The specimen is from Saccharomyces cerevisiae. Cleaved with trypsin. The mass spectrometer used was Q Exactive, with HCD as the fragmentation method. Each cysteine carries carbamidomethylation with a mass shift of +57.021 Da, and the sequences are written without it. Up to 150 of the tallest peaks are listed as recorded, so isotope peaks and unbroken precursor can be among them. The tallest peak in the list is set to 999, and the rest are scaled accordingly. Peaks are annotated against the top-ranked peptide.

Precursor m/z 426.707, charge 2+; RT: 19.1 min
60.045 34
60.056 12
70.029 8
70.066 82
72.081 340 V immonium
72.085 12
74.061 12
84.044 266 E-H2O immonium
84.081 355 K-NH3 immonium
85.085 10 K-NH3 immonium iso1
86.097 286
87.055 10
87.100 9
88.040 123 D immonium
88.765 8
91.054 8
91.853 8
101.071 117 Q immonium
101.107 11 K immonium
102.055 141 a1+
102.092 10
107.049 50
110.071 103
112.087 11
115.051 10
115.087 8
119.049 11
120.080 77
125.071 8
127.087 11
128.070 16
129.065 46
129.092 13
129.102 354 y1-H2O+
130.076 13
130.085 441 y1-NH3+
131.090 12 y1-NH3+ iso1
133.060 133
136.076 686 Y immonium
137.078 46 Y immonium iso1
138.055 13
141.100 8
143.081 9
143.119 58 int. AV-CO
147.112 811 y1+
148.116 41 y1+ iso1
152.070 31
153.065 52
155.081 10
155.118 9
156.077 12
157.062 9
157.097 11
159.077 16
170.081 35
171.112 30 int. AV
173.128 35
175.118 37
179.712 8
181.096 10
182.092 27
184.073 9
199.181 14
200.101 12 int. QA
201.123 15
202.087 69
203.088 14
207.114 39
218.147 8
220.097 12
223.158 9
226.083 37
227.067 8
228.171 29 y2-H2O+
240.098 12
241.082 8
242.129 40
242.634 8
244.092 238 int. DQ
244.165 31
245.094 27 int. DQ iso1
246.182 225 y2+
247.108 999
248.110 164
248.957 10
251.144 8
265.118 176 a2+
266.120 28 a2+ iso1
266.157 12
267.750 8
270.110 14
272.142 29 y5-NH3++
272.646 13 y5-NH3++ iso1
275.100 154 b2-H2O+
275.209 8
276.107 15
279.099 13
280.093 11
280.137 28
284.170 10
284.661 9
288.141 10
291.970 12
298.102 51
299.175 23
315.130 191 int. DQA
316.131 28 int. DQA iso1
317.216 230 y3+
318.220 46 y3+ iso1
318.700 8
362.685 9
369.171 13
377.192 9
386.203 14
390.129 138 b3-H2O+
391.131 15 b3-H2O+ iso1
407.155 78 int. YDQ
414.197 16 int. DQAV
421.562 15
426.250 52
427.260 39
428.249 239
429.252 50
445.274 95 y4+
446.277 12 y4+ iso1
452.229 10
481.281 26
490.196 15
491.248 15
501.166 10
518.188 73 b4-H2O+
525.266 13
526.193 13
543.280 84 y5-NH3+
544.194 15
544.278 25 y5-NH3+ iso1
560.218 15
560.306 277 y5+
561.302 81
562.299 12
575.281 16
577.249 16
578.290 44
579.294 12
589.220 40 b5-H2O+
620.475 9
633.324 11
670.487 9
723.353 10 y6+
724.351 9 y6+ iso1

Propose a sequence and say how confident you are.
EYDQAVK [very strong]

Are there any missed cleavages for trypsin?
No missed cleavages.

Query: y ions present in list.
y1, y2, y3, y4, y5 and y6.

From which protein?
Small glutamine-rich tetratricopeptide repeat-containing protein 2 (SGT2, Q12118), residues 151 to 157.

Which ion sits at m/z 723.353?
The peak at m/z 723.353 is assigned to y6+, which represents the last 6 residues (YDQAVK), charge 1+.